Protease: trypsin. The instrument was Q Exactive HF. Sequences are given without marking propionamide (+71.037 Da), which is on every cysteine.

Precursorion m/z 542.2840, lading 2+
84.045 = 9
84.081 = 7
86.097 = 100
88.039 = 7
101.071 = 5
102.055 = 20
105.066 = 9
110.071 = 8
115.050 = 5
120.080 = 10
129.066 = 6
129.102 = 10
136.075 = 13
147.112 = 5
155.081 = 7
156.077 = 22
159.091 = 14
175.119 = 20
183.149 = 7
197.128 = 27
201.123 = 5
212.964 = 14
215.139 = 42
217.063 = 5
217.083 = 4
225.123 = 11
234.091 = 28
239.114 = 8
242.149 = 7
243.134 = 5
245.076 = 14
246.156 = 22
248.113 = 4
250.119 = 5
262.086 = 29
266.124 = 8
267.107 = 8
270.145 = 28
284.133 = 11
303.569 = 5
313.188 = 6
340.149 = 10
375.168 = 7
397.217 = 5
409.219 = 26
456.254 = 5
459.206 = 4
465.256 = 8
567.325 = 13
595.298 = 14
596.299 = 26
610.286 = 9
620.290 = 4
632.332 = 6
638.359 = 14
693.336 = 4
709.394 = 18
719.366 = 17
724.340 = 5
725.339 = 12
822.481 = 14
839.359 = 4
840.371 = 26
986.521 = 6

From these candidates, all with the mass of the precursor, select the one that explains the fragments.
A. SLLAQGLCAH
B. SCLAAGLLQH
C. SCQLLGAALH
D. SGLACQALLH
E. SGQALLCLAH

Answer: B

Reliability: 0.99
What each peak is: 86.097 [immonium L/I], 262.086 [b2], 234.091 [a2], 156.077 [y1], 709.394 [y7], 638.359 [y6], 822.481 [y8], 567.325 [y5], 284.133 [y2], 84.045 [immonium Q-NH3], 266.124 [y2-H2O], 110.071 [immonium H], 267.107 [y2-NH3], 375.168 [b3], 242.149 [int(AGL)], 313.188 [int(LAAG)], 101.071 [immonium Q], 397.217 [y3]